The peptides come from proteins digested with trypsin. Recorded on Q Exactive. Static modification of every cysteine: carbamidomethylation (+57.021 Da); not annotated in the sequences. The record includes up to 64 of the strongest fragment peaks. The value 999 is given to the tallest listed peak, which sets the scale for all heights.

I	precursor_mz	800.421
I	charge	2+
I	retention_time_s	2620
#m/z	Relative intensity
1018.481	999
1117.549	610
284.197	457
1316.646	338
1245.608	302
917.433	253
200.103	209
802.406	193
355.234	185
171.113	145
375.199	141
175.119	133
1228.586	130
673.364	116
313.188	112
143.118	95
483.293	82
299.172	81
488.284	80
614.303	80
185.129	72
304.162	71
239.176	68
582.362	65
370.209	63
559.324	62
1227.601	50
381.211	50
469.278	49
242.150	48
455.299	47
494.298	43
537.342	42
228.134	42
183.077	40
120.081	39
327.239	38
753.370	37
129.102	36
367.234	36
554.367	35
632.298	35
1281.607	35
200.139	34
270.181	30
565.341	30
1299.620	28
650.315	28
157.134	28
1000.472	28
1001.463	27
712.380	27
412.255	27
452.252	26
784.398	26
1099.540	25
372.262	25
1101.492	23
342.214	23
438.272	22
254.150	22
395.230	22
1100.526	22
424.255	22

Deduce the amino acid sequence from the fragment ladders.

The precursor, m/z 800.421 with charge state 2+, has neutral mass 1598.827 Da.

From a start of water plus a proton (19.018), the y ions read from the C-terminal end:
y1 175.119: +156.101 = R
y2 304.162: +129.043 = E
y3 375.199: +71.037 = A
y4 488.284: +113.085 = L/I
y5 559.324: +71.040 = A
y6 673.364: +114.040 = N
y7 802.406: +129.042 = E
y8 917.433: +115.027 = D
y9 1018.481: +101.048 = T
y10 1117.549: +99.068 = V
y11 1245.608: +128.059 = Q
y12 1316.646: +71.038 = A
Delta mass, final y ion to intact peptide (MH+): 283.19 = a stretch of undetermined residues

b ions: N-terminus first, starting mass one proton (1.007):
b2 171.113: +170.106 = a gap that may be A + V, or G + L/I (this step gives no order)
b3 284.197: +113.084 = L/I
b4 355.234: +71.037 = A
b5 483.293: +128.059 = Q
b6 582.362: +99.069 = V

That gives (170.106 Da)LAQVTDENALAER; these steps do not settle the rest. Leu and Ile weigh the same, so both are written L.

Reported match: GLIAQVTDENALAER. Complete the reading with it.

170.106 Da is GL, whose residues add up to 170.106.
The whole peptide comes to 1598.826 Da, against 1598.827 measured.

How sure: firm, 99%
Assigned peaks:
m/z 143.118: a2
m/z 157.134: int(IA-CO)
m/z 171.113: b2
m/z 175.119: y1
m/z 185.129: int(IA)
m/z 200.103: int(AQ)
m/z 200.139: int(QV-CO)
m/z 228.134: int(QV)
m/z 284.197: b3
m/z 299.172: int(AQV)
m/z 304.162: y2
m/z 313.188: int(IAQ)
m/z 327.239: a4
m/z 355.234: b4
m/z 370.209: int(NALA)
m/z 375.199: y3
m/z 412.255: int(IAQV)
m/z 455.299: a5
m/z 483.293: b5
m/z 488.284: y4
m/z 554.367: a6
m/z 559.324: y5
m/z 565.341: b6-NH3
m/z 582.362: b6
m/z 614.303: y11-H2O++
m/z 650.315: y12-NH3++
m/z 673.364: y6
m/z 784.398: y7-H2O
m/z 802.406: y7
m/z 917.433: y8
m/z 1000.472: y9-H2O
m/z 1001.463: y9-NH3
m/z 1018.481: y9
m/z 1099.540: y10-H2O
m/z 1100.526: y10-NH3
m/z 1117.549: y10
m/z 1227.601: y11-H2O
m/z 1228.586: y11-NH3
m/z 1245.608: y11
m/z 1299.620: y12-NH3
m/z 1316.646: y12